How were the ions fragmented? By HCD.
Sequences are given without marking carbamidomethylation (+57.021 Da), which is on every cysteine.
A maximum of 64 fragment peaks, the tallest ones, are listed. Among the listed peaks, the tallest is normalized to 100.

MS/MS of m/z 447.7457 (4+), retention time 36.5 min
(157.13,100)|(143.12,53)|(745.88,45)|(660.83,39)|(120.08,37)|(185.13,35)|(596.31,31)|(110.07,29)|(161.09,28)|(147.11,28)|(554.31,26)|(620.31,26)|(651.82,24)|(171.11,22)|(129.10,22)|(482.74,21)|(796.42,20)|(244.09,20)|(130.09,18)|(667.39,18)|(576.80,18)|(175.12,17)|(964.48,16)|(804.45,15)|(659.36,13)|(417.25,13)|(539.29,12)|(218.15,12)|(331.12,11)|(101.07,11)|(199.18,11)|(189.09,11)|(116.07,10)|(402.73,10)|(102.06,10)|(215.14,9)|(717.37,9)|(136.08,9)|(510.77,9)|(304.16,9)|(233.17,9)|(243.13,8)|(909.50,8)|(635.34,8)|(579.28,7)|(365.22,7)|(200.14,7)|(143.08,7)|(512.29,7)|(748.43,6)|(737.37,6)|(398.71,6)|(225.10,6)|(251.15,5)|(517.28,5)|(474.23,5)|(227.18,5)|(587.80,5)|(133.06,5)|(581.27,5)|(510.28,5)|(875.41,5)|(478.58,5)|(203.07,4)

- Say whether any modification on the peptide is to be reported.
  No modifications to list.

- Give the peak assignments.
  - 175.12: y(1) +R
- 304.16: y(2) +E
- 417.25: y(3) +L
- 554.31: y(4) +H
- 667.39: y(5) +L
- 804.45: y(6) +H
- 402.73: y(6)++
- 964.48: y(7) +C
- 482.74: y(7)++
- 539.29: y(8)++ +L
- 596.31: y(9)++ +N
- 660.83: y(10)++ +E
- 717.37: y(11)++ +L
- 478.58: y(11)+++
- 745.88: y(12)++ +G
- 185.13: b(2) +AL
- 474.23: y(7)-NH3++
- 587.80: y(9)-NH3++
- 651.82: y(10)-H2O++
- 737.37: y(12)-NH3++
- 157.13: a(2)
- 143.12: internal-LG-CO
- 171.11: internal-LG
- 199.18: internal-LL-CO
- 215.14: internal-LE-CO
- 227.18: internal-LL
- 243.13: internal-LE
- 244.09: internal-EN
- 251.15: internal-HL
- 102.06: E immonium
- 110.07: H immonium

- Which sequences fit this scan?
  ALLGLENLCHLHLER - 0.99